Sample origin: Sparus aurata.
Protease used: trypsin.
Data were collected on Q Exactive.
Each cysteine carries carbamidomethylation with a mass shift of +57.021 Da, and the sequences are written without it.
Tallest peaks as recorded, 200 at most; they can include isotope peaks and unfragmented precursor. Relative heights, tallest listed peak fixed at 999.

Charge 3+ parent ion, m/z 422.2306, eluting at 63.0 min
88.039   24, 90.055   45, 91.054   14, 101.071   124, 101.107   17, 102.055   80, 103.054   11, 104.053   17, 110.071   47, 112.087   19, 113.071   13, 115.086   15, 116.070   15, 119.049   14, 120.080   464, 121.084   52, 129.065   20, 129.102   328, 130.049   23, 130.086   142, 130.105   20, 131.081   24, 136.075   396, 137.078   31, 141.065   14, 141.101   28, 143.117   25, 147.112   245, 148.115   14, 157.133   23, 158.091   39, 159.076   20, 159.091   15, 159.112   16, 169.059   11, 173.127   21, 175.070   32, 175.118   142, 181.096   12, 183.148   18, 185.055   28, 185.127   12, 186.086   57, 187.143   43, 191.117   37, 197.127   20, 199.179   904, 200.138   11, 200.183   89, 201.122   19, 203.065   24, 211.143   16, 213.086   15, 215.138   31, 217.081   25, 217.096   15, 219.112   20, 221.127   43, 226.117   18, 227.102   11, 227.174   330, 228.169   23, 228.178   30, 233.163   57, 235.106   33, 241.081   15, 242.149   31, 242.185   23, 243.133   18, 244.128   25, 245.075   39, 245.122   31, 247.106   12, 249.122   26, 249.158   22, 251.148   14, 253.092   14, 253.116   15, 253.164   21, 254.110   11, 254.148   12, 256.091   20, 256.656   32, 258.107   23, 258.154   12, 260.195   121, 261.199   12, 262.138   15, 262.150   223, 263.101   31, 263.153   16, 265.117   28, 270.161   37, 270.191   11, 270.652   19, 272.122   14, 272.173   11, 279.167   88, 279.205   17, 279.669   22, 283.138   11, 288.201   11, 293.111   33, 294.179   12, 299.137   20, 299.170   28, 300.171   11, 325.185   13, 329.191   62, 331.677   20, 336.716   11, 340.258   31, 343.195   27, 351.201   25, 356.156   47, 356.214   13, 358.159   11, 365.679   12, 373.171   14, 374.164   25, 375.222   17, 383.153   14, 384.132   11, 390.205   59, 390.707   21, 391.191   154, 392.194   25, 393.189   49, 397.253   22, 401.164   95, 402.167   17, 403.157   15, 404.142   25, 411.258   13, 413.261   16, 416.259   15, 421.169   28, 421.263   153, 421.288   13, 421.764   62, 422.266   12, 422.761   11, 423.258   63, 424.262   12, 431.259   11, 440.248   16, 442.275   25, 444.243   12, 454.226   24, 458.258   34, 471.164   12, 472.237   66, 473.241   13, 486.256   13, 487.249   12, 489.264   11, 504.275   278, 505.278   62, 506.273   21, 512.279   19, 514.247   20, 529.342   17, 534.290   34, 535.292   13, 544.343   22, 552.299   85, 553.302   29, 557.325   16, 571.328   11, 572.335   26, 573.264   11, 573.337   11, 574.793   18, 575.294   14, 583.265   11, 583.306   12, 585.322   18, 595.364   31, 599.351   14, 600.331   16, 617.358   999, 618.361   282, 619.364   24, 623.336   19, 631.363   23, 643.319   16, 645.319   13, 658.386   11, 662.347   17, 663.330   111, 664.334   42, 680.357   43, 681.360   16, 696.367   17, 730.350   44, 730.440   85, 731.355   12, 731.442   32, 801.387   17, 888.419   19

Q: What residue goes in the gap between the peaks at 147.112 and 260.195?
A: Taking the difference yields 113.083, in agreement with leucine or isoleucine (L/I), residue mass 113.084.

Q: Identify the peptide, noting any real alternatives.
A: VKDEIQEYLK (prob. 99%)

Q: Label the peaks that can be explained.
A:
* 88.039 = immonium D
* 101.071 = immonium Q
* 101.107 = immonium K
* 102.055 = immonium E
* 129.102 = y1-H2O
* 130.086 = y1-NH3
* 130.105 = y1-H2O isotope
* 136.075 = immonium Y
* 137.078 = immonium Y isotope
* 147.112 = y1
* 148.115 = y1 isotope
* 211.143 = b2-NH3
* 228.169 = b2
* 242.185 = y2-H2O
* 260.195 = y2
* 261.199 = y2 isotope
* 325.185 = b3-H2O
* 331.677 = y5-H2O^2
* 343.195 = b3
* 444.243 = a4
* 454.226 = b4-H2O
* 472.237 = b4
* 473.241 = b4 isotope
* 534.290 = y4-H2O
* 535.292 = y4-H2O isotope
* 552.299 = y4
* 553.302 = y4 isotope
* 557.325 = a5
* 574.793 = y9-NH3^2
* 575.294 = y9-NH3^2 isotope
* 583.306 = y9^2
* 585.322 = b5
* 662.347 = y5-H2O
* 663.330 = y5-NH3
* 664.334 = y5-NH3 isotope
* 680.357 = y5
* 681.360 = y5 isotope

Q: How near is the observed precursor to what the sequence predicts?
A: The deviation from the calculated m/z of 422.2310 is -0.9 ppm.

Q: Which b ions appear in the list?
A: b2, b3, b4 and b5.

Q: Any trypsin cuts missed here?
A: Uncut after K2; total 1.